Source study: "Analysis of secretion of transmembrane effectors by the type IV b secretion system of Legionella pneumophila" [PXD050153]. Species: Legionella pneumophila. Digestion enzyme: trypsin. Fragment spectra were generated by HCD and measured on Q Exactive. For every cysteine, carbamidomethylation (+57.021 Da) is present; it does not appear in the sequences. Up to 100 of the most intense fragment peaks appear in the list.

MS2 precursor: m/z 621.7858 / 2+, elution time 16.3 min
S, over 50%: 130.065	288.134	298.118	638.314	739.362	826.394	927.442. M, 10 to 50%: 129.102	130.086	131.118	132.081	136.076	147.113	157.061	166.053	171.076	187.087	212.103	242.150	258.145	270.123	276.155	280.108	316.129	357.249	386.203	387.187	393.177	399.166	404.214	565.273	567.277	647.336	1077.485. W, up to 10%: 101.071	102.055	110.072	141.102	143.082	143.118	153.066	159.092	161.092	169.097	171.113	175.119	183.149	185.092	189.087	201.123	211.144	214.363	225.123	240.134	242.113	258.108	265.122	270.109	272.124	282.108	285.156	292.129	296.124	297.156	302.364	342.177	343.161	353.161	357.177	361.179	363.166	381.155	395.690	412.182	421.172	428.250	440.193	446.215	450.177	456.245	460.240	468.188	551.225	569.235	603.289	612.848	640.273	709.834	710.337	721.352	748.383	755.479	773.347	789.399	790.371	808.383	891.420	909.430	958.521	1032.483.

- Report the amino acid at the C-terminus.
  That is lysine (K).

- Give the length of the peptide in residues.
  10 residues in total.

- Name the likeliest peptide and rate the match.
  EWTSTAYQEK 0.99

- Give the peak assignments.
  147.113 -> y(1) | 276.155 -> y(2) | 404.214 -> y(3) | 567.277 -> y(4) | 638.314 -> y(5) | 739.362 -> y(6) | 826.394 -> y(7) | 927.442 -> y(8) | 316.129 -> b(2) | 129.102 -> y(1)-H2O | 130.086 -> y(1)-NH3 | 258.145 -> y(2)-H2O | 386.203 -> y(3)-H2O | 387.187 -> y(3)-NH3 | 721.352 -> y(6)-H2O | 361.179 -> y(6)-H2O(2+) | 808.383 -> y(7)-H2O | 909.430 -> y(8)-H2O | 298.118 -> b(2)-H2O | 399.166 -> b(3)-H2O | 102.055 -> a(1) | 288.134 -> a(2) | 161.092 -> int. TS-CO | 171.076 -> int. TS-H2O | 189.087 -> int. TS | 258.108 -> int. QE | 292.129 -> int. YQ | 363.166 -> int. AYQ | 421.172 -> int. YQE | 101.071 -> imm Q | 136.076 -> imm Y | 159.092 -> imm W

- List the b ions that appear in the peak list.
  b2.